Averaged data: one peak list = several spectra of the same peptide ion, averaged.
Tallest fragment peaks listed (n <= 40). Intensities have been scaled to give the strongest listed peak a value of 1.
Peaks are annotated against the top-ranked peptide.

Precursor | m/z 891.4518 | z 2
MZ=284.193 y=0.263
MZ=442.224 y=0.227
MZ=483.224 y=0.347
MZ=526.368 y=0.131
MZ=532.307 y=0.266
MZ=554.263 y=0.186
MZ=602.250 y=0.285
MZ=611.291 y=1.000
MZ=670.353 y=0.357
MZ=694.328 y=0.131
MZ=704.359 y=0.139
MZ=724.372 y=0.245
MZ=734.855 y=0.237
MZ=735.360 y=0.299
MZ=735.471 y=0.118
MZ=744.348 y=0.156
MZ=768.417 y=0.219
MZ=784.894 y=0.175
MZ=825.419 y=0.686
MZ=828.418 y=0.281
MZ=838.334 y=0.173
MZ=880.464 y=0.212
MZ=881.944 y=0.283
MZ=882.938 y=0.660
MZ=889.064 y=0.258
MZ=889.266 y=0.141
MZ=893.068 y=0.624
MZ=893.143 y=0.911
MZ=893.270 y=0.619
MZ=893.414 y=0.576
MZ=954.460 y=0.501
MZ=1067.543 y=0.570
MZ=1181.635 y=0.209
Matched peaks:
  442.224 b4
  554.263 y6
  602.250 b5
  611.291 y7
  724.372 y8
  734.855 y14(2+)
  735.360 y14(2+) isotope
  825.419 y9
  828.418 b7
  954.460 y10
  1067.543 y11
Call: VDVQC[Carbamidomethyl]ILETLGAGHGGR
Reliability: 99%
PTMs: carbamidomethylation on C5
Formula: C74H124N24O25S
Explained intensity: 39%
Stretches of unproven order: V1-V3, A12-R17

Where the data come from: Sample source (organism): Zea mays. The technique used to fragment the peptides was CID.